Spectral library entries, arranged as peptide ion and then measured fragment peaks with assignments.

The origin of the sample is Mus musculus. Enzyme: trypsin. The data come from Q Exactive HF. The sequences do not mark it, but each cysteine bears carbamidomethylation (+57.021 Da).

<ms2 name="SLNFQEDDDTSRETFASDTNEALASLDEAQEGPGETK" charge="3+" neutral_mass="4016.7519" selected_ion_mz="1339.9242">
<Mz>120.081 147.113 173.128 201.124 234.124 248.160 262.118 276.134 315.130 315.167 345.140 390.178 434.239 462.233 531.277 547.200 573.263 588.298 590.290 618.236 699.331 717.339 719.336 802.354 827.392 828.370 845.400 916.435 1027.469 1045.479 1128.960 1137.969 1138.452 1160.506 1162.499 1192.986 1193.994 1201.994 1211.972 1220.501 1228.498 1229.002 1237.509 1273.591 1285.546 1343.601 1360.623 1413.631 1431.659 1544.745 1584.677 1615.785 1638.683 1641.687 1650.213 1714.729 1715.232 1778.754 1785.736 1852.759 1853.305 1856.776 1858.822 1909.812</Mz>
<height>55 60 295 191 63 232 66 36 123 291 55 56 37 172 384 48 40 839 43 117 46 367 49 35 36 144 203 340 38 246 45 117 41 611 46 44 117 63 51 59 39 107 148 357 40 44 999 50 808 301 48 231 113 41 67 48 157 47 156 64 63 158 56 44</height>
<annotation>"imm. F" "y1" "a2" "b2" "int. NF-CO" "y2" "int. NF" "int. FQ" "int. NEA" "b3" "int. TNE" "int. NFQ" "a4" "b4" "y5" "" "b5-NH3" "y6" "b5" "" "y7-H2O" "y7" "b6" "" "y8-H2O" "y8-NH3" "y8" "y9" "y10-H2O" "y10" "b20-NH3 2+" "" "" "y11" "" "b21-H2O 2+" "" "b21 2+" "" "" "b22-H2O 2+" "b22-NH3 2+" "b22 2+" "y12" "b23-NH3 2+" "y13-NH3" "y13" "" "y14" "y15" "" "y16" "b14" "y31-NH3 2+" "y31 2+" "y32 2+" "y32 2+ M+1" "y33 2+" "b15" "" "" "b16" "" ""</annotation>
</ms2>
Match confidence: confident

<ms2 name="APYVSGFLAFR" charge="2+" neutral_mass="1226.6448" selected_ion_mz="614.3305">
<Mz>101.071 110.072 120.081 122.969 124.308 129.102 136.076 141.102 147.113 169.097 173.127 175.119 199.181 233.129 235.144 260.197 261.123 303.943 332.160 357.068 358.065 376.608 550.275 578.812 710.396 727.481 797.430 896.497 961.501 1059.561</Mz>
<height>70 250 500 72 79 294 495 446 139 565 71 268 104 373 79 94 445 112 336 312 97 91 95 104 339 81 999 669 84 407</height>
<annotation>"" "" "imm. F" "" "" "" "imm. Y" "a2" "" "b2" "" "y1" "" "int. PY-CO" "" "" "int. PY" "" "b3" "" "" "" "" "y10 2+" "y6" "" "y7" "y8" "" "y9"</annotation>
</ms2>
Match confidence: confident

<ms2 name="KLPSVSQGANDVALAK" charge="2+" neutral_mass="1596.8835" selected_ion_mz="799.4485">
<Mz>129.102 130.086 147.113 167.082 176.446 185.092 213.601 216.098 218.150 238.074 242.186 266.149 284.160 288.203 331.234 371.191 402.271 429.373 501.338 549.284 633.568 634.336 651.028 663.848 670.846 678.859 679.134 682.468 730.402 731.559 735.398 750.389 789.932 858.468 969.500 1073.556 1172.628 1259.662 1260.648 1267.662 1356.710</Mz>
<height>882 40 290 40 38 138 347 39 269 42 74 217 131 51 59 40 48 49 135 43 81 53 47 45 44 999 235 61 48 177 76 54 141 285 47 444 74 48 72 66 288</height>
<annotation>"y1-H2O" "y1-NH3" "y1" "int. PS-H2O" "" "int. PS" "" "int. SQ" "y2" "" "b2" "int. PSV-H2O" "int. PSV" "" "y3" "int. PSVS" "y4" "" "y5" "b11 2+" "" "b13 2+" "" "" "" "y14 2+" "" "" "y7" "" "y15 2+" "" "" "y9" "y10-NH3" "y11" "y12" "y13" "" "b13" "y14"</annotation>
</ms2>
Match confidence: confident

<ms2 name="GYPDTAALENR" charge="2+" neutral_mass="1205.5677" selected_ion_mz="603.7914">
<Mz>101.071 102.055 110.072 120.081 129.102 136.076 145.097 147.113 153.102 155.081 171.113 173.092 175.119 183.113 183.149 185.092 185.165 193.097 199.108 200.139 201.123 207.113 211.144 213.087 213.410 213.423 215.140 217.082 221.093 229.118 244.129 289.161 312.191 314.135 418.204 484.744 493.748 531.288 552.793 588.235 638.324 673.363 687.365 774.409 802.394 823.404 833.416 871.427 889.440 890.426 894.442 930.401 946.484 986.490 995.437 1007.524 1033.500</Mz>
<height>247 80 175 178 999 530 267 227 65 58 206 239 284 180 162 249 256 781 216 69 272 56 83 642 239 273 58 54 75 80 57 199 174 245 166 565 625 318 95 66 73 370 62 750 62 384 56 67 537 84 526 111 63 638 77 260 86</height>
<annotation>"" "imm. E" "" "" "" "imm. Y" "int. TA-CO" "" "" "int. TA-H2O" "" "int. TA" "y1" "" "" "int. PD-CO" "" "a2" "" "" "" "" "" "int. PD" "" "" "" "int. DT" "b2" "" "int. TAA" "y2" "" "int. PDT" "y3" "y9-H2O 2+" "y9 2+" "y4" "" "" "" "y6" "" "y7" "" "" "" "y8-H2O" "y8" "" "" "" "" "y9" "" "" ""</annotation>
</ms2>
Match confidence: confident

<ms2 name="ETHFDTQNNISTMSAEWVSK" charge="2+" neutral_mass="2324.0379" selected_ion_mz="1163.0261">
<Mz>110.072 147.113 159.092 201.087 213.387 234.145 241.082 270.108 333.213 350.145 368.156 370.124 441.161 512.198 515.223 519.292 602.000 630.251 670.948 675.182 719.370 806.405 973.400 1038.494 1047.989 1095.556 1125.519 1145.509 1154.018 1154.518 1200.524 1578.712 1810.831</Mz>
<height>124 119 360 158 999 802 129 110 217 353 499 140 152 148 145 470 359 210 106 157 153 161 134 168 146 126 467 116 193 555 351 122 173</height>
<annotation>"imm. H" "y1" "imm. W" "int. AE" "" "y2" "" "" "y3" "b3-H2O" "b3" "" "" "" "b4" "y4" "" "b5" "" "" "y6" "y7" "b8" "y9" "y18 2+" "" "y10" "" "prec-H2O 2+" "prec-NH3 2+" "b10" "" "y16"</annotation>
</ms2>
Match confidence: confident

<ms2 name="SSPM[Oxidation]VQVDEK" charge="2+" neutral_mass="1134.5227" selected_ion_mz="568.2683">
<Mz>102.055 129.102 130.086 131.118 136.075 141.066 147.076 147.113 175.071 181.097 187.071 209.077 213.648 213.660 242.150 245.095 248.160 258.145 276.155 303.947 344.163 449.238 481.236 490.249 516.206 544.103 618.307 686.315 717.376 800.414 864.412 897.465 961.464</Mz>
<height>52 312 74 60 44 47 88 65 56 63 56 48 279 126 63 180 46 197 303 44 49 275 999 66 75 59 69 72 201 55 92 51 89</height>
<annotation>"imm. E" "y1-H2O" "y1-NH3" "" "" "" "a2" "y1" "b2" "" "" "" "" "" "" "int. PM[Oxidation]" "" "y2-H2O" "y2" "" "int. PM[Oxidation]V" "y8-CH4SO 2+" "y8 2+" "y4" "" "" "y5" "int. PM[Oxidation]VQVD" "y6" "y7-CH4SO" "y7" "y8-CH4SO" "y8"</annotation>
</ms2>
Match confidence: confident